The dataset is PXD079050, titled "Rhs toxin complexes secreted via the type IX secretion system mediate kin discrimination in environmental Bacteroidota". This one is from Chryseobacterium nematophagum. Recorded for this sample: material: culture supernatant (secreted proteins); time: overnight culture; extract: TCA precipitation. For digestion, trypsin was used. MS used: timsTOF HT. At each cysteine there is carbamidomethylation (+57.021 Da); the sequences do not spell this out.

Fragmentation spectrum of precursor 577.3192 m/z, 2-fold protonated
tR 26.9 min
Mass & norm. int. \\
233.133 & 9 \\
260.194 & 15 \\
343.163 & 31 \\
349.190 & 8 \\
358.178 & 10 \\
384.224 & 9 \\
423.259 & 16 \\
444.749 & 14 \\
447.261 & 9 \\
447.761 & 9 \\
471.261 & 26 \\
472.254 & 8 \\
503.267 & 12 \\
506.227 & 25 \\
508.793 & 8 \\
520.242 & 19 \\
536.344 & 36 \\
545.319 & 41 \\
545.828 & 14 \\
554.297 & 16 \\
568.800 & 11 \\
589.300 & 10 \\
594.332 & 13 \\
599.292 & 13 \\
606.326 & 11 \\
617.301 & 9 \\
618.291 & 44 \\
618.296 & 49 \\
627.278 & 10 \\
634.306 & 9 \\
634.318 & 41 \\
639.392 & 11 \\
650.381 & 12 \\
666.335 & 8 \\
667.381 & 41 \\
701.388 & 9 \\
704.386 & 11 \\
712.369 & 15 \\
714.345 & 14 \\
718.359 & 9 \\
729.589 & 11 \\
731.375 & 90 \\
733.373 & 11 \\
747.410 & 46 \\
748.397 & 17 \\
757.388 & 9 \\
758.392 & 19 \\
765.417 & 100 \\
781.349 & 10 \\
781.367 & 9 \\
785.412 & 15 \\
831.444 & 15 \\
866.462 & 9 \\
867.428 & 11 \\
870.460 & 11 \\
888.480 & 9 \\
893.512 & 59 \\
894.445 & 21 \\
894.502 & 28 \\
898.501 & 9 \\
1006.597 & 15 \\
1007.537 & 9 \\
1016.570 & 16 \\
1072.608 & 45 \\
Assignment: M[+15.9949]IKNDLYLK
Match probability: 0.99
Mods: oxidation on M1
Molecular formula: C52H88N12O15S
Protein: Uroporphyrinogen decarboxylase (hemE, A0A3M7LEF6)
Protein positions: 1-9
Protein's organism: Chryseobacterium nematophagum
Neutral mass: 1152.624 Da
Residues the ladder does not order: none
Fragment matches: 233.133 (a2) | 260.194 (y2) | 343.163 (internal NDL) | 423.259 (y3) | 447.261 (y7(2+)) | 447.761 (y7(2+) 13C) | 471.261 (internal IKND) | 503.267 (b4) | 506.227 (internal NDLY) | 536.344 (y4) | 545.319 (p-CH4SO(2+)) | 554.297 (b5-CH4SO) | 568.800 (p-NH3(2+)) | 618.291 (b5) | 667.381 (b6-CH4SO) | 714.345 (b6-NH3) | 731.375 (b6) | 747.410 (y6-H2O) | 748.397 (y6-NH3) | 765.417 (y6) | 893.512 (y7) | 894.445 (b7) | 1006.597 (y8) | 1007.537 (b8)